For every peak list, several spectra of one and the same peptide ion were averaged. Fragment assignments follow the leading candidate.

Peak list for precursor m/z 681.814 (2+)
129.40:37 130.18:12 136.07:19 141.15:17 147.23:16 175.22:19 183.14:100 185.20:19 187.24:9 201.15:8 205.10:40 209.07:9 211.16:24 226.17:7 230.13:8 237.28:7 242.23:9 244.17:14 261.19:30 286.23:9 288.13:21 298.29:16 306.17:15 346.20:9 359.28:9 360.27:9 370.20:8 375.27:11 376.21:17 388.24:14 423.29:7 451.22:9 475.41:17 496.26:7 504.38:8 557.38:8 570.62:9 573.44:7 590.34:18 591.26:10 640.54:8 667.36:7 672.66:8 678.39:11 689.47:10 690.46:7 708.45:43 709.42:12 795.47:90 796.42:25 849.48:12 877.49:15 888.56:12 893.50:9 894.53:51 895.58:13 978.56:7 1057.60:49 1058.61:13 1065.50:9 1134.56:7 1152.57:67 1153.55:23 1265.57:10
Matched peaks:
* 147.23 = y1
* 261.19 = y2
* 376.21 = y3
* 475.41 = y4
* 590.34 = y5
* 689.47 = y6
* 849.48 = y7
* 978.56 = y8
* 1065.50 = y9
* 1152.57 = y10
* 1265.57 = y11
* 211.16 = b2
* 298.29 = b3
* 888.56 = b8
* 244.17 = y2-17
* 359.28 = y3-17
* 573.44 = y5-17
* 1134.56 = y10-18
* 496.26 = b5-18
* 183.14 = a2
* 1153.55 = y10 isotope
Proposed peptides:
#1 PISSEC[Carbamidomethyl]VDVDNK | 99%
Calculated mass: 1361.6133 Da
Share of listed intensity explained: 37%
Residues whose order the peaks leave open: none

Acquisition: Source organism: Zea mays. How were the ions fragmented? By HCD. The fragment scans are low resolution (about ±0.5 m/z).